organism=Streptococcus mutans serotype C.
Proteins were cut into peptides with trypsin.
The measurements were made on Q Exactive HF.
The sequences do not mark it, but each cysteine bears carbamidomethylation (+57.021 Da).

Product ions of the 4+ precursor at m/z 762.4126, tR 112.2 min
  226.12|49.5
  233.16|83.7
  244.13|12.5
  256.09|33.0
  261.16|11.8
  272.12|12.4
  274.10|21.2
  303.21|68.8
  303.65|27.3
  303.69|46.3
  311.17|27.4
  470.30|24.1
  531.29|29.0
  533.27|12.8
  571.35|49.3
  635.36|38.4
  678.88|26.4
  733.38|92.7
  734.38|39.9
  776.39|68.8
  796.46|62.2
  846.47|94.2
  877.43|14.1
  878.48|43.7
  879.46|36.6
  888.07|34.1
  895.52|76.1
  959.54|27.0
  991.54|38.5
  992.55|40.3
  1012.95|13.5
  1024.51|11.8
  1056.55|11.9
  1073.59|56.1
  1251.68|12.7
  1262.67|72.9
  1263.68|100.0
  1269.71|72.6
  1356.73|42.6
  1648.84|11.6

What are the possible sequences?
KDIITPQVLENFYESPVNIISIDDKR (confidence 90%)

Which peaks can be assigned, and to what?
846.47 [y7], 733.38 [y6], 895.52 [b8], 1269.71 [y11], 303.21 [y2], 796.46 [b7], 1073.59 [y9], 226.12 [b2-H2O], 571.35 [b5], 1356.73 [y12], 635.36 [y11++], 311.17 [int. PVN], 959.54 [y8], 678.88 [y12++], 470.30 [b4], 533.27 [y4], 1251.68 [b11], 244.13 [b2], 1056.55 [y9-NH3], 1648.84 [y14]

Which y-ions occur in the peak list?
y2, y4, y6, y7, y8, y9, y11, y12 and y14.

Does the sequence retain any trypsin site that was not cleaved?
2 left uncut: after K1 and K25.